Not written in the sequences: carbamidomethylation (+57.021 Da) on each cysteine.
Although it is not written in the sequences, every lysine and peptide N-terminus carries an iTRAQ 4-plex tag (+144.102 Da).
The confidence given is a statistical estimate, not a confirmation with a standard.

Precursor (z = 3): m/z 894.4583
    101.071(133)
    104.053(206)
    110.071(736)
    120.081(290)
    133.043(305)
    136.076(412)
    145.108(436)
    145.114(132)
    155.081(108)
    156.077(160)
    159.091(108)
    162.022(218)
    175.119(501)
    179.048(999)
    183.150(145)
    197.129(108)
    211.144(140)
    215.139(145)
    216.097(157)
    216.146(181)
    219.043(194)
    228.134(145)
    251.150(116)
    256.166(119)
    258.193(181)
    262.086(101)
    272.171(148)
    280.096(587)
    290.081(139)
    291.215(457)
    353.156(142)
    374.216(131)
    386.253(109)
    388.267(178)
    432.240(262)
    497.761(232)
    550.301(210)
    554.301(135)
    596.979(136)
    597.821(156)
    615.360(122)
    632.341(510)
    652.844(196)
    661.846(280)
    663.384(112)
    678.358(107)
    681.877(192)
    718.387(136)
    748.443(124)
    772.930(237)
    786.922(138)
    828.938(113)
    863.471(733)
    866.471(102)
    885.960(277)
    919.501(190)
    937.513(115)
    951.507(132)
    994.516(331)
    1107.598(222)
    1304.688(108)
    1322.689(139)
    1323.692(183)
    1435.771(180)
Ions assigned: y1 179.048, y2 280.096, b4 748.443, b5 863.471, b5++ 432.240, b6 994.516, b6++ 497.761, b7 1107.598, b7++ 554.301, b8++ 597.821, b9 1322.689, b9++ 661.846, b10 1435.771, b10++ 718.387, b11++ 786.922, y2-H2O 262.086, b9-H2O 1304.688, b9-H2O++ 652.844, b12-NH3++ 828.938, b13-NH3++ 885.960, LT-H2O internal 197.129, LT internal 215.139, SQ internal 216.097, NL internal 228.134, LH internal 251.150, HTN internal 353.156, imm(Q) 101.071, imm(M) 104.053, imm(H) 110.071, imm(C(cam)) 133.043, tag ion 145.108, b9 isotope 1323.692
Ranking:
  TKTEDMISQLHTNLLGSMLTC	very strong, 99%
Mods: only the fixed ones
Molecular formula: C107[13C]6H193N29[15N]2O37S3
Theoretical neutral mass: 2680.3478 Da
Explained intensity: 57%
Backbone bonds with an ion: 10 of 20
Protein: 3-oxoacyl-[acyl-carrier-protein] reductase (Cbr4, Q91VT4)
Position in protein: 95-115
Specificity: one end was not made by the enzyme
Residues the ladder does not order: T1-E4, T12-L19

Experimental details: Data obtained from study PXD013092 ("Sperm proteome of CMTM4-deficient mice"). The sample material stems from Mus musculus. Recorded for this sample: material: sperm; itraq mix: Cmtm4 knockout and wild type. Protein cleavage by trypsin. Spectrometer: Q Exactive.